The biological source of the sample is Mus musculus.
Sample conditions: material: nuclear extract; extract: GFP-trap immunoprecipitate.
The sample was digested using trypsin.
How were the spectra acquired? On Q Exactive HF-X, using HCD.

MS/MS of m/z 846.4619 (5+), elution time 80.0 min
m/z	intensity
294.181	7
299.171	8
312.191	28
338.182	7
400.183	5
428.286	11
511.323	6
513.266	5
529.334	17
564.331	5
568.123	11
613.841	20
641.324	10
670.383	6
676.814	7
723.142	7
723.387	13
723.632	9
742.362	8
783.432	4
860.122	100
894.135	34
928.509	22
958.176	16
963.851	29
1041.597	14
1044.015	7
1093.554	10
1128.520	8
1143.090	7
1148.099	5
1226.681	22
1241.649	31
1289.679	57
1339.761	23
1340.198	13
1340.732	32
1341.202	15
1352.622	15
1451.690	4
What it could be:
#1 ILTVTPSSQ(+0.98)LQGLPLTPPVVVTHGVQIVHSSGELFQEYR, probability 0.40
#2 ILTVTPSSQLQGLPLTPPVVVTHGVQIVHSSGELFQEYR as its M+1 isotope, probability 0.15
The extra dalton could be deamidation or an isotope peak.
What each peak is, taking the likeliest candidate:
294.181	internal PPV
299.171	internal LQG
312.191	internal PLT
338.182	y2
676.814	y11++
742.362	y5
860.122	y23+++
928.509	b9
963.851	y26+++
1041.597	b10
1044.015	y18++
1093.554	y19++
1128.520	y9
1143.090	y20++
1226.681	b12
1289.679	y23++
1339.761	b13
1340.198	y24++
1352.622	y11
1451.690	y12